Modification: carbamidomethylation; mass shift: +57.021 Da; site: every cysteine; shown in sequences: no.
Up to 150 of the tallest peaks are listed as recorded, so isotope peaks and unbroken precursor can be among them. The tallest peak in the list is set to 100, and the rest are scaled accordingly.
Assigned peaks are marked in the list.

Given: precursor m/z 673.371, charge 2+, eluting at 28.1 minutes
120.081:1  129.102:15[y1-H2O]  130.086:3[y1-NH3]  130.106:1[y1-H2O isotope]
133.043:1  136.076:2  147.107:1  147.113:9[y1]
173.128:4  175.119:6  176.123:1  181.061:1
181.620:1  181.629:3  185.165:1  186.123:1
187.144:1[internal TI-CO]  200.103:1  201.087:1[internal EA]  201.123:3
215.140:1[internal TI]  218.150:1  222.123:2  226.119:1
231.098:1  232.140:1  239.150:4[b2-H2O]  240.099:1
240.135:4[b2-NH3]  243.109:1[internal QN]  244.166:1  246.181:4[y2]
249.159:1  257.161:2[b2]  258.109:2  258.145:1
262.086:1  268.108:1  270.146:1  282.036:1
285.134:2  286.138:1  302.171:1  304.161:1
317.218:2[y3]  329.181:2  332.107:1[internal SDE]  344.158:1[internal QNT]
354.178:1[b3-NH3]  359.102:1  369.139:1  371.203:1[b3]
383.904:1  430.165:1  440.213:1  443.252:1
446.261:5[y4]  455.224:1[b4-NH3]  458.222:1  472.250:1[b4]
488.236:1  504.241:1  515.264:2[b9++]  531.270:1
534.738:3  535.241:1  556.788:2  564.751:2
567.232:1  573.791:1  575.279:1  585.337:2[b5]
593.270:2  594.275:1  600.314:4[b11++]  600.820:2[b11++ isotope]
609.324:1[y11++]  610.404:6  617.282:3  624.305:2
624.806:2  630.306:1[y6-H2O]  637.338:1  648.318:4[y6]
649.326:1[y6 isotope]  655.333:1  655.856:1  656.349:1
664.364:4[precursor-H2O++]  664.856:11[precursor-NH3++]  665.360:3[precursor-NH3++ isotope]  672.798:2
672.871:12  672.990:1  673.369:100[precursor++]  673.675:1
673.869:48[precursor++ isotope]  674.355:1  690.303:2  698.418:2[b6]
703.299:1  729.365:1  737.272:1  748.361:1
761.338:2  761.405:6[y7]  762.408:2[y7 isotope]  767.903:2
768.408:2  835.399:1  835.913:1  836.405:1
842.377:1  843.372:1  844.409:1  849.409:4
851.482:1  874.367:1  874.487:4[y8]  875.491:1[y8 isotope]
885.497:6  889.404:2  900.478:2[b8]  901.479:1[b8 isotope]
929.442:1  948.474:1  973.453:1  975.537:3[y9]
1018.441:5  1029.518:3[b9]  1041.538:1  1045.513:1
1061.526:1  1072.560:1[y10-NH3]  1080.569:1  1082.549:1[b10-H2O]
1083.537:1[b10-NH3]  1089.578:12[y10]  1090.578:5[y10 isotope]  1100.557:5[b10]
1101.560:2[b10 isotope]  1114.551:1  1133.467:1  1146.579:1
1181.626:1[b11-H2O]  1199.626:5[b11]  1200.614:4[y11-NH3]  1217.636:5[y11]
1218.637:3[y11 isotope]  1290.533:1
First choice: KQNTILSDEAVK
Est. probability: 0.99
Also possible: -
PTMs: none; Elemental formula: C57H100N16O21; Calculated monoisotopic mass: 1344.7249 Da; Matched intensity: 66%; Observed mass: 1344.727 Da; Order not fixed by the main ion series: S7-D8
Probably mixed in: SLQEQADAAEER (2+, m/z 673.81): 175.119: y1, 201.123: b2, 304.161: y2, 329.181: b3, 458.222: b4, 504.241: y4, 575.279: y5, 690.303: y6, 761.338: y7, 889.404: y8, 1018.441: y9

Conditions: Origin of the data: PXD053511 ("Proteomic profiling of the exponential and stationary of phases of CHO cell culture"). Species sampled: Cricetulus griseus. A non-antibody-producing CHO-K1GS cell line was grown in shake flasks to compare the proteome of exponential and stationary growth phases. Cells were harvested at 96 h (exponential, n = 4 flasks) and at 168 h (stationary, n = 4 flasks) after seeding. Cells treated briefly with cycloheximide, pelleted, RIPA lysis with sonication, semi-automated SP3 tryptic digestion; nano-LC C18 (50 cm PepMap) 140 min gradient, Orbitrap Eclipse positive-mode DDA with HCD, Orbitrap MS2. The sample: strain: CHO-K1GS (non-antibody producing); material: cell pellet; medium: CD FortiCHO with 4 mM L-glutamine; treatment: cycloheximide before harvest; dose: 100 µg/ml for 5 min; time: 96 h (exponential phase). Proteins were subjected to digestion with trypsin. Mass spectrometer Orbitrap Eclipse, fragmentation HCD.